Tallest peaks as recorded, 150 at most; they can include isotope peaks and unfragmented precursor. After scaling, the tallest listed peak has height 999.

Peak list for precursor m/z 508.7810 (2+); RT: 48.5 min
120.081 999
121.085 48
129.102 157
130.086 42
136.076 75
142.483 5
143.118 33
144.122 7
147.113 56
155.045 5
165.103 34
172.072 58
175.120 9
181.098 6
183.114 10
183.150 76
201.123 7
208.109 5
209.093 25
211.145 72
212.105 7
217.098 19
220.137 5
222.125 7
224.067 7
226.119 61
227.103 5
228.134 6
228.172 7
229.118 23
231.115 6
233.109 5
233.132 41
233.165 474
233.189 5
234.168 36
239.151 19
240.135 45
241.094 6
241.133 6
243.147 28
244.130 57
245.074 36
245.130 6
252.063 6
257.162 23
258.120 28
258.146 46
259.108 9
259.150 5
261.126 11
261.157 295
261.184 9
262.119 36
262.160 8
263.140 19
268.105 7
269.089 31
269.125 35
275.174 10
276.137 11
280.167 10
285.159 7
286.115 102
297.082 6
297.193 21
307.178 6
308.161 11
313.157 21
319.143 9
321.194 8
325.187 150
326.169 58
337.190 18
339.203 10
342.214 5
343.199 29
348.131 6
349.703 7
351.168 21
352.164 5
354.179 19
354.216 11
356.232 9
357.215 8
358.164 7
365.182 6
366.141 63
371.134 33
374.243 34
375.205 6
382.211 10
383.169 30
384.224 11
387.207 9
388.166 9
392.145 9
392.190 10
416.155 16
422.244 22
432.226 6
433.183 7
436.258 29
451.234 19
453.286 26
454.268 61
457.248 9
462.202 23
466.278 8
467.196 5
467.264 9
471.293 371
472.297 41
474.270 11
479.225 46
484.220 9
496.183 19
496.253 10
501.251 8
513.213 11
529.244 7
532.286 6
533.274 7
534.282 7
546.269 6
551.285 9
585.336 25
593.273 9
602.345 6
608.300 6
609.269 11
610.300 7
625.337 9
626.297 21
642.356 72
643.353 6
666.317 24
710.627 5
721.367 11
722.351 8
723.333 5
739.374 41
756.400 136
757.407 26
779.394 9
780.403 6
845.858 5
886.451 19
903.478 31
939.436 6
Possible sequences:
1) LFNGNPLNK	confident, 99%
Modified residues: none; Chemical formula: C46H73N13O13; Precursor mass error: +2.3 ppm; Backbone bonds with an ion: 8 of 8; Taxon: Treponema denticola; Residues whose order the peaks leave open: none
Fragment annotation: 147.11 -> y1; 374.24 -> y3; 471.29 -> y4; 585.34 -> y5; 642.36 -> y6; 903.48 -> y8; 261.16 -> b2; 375.21 -> b3; 432.23 -> b4; 546.27 -> b5; 756.40 -> b7; 129.10 -> y1-H2O; 130.09 -> y1-NH3; 244.13 -> y2-NH3; 357.22 -> y3-NH3; 453.29 -> y4-H2O; 454.27 -> y4-NH3; 625.34 -> y6-NH3; 886.45 -> y8-NH3; 243.15 -> b2-H2O; 529.24 -> b5-NH3; 626.30 -> b6-NH3; 739.37 -> b7-NH3; 233.17 -> a2; 172.07 -> int(NG); 183.15 -> int(PL-CO); 211.15 -> int(PL); 212.11 -> int(NP); 228.13 -> int(LN); 262.12 -> int(FN); 269.13 -> int(GNP); 286.12 -> int(NGN); 319.14 -> int(FNG); 325.19 -> int(NPL); 382.21 -> int(GNPL); 383.17 -> int(NGNP); 433.18 -> int(FNGN); 120.08 -> imm F; 121.09 -> imm F M+1; 234.17 -> a2 M+1; 245.13 -> y2-NH3 M+1; 262.16 -> b2 M+1; 472.30 -> y4 M+1; 757.41 -> b7 M+1
Further peaks fit a co-eluting peptide: QKVQPYLDEFQK, 3+, precursor 508.27. Ions: 257.16 -> b2; 275.17 -> y2; 356.23 -> b3; 422.24 -> y3; 551.29 -> y4; 779.39 -> y6

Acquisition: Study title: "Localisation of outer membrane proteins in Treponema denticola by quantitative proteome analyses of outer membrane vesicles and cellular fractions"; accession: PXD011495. Species sampled: Treponema denticola ATCC 35405. Conditions of this sample: strain: ATCC 35405. The proteins underwent trypsin digestion. Mass spectrometer: Q Exactive. Fragmentation method: HCD.